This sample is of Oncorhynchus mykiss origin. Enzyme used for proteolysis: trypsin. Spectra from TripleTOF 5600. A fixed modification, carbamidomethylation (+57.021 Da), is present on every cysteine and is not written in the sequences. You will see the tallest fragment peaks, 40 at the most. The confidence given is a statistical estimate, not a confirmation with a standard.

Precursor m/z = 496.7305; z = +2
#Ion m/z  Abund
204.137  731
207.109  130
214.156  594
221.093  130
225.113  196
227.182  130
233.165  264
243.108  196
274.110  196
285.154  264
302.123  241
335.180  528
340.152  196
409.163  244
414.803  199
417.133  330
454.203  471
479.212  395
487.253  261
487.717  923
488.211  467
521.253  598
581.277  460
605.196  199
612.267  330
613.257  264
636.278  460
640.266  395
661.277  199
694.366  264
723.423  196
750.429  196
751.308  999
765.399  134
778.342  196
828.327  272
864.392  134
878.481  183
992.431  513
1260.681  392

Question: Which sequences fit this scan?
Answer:
1. QLDDWMGK [0.99]

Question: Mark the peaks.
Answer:
204.137 → y2
214.156 → a2
335.180 → y3
340.152 → b3-NH3
487.717 → parent-H2O++
488.211 → parent-NH3++
521.253 → y4
636.278 → y5
640.266 → b5-H2O
751.308 → y6
828.327 → b7-H2O
864.392 → y7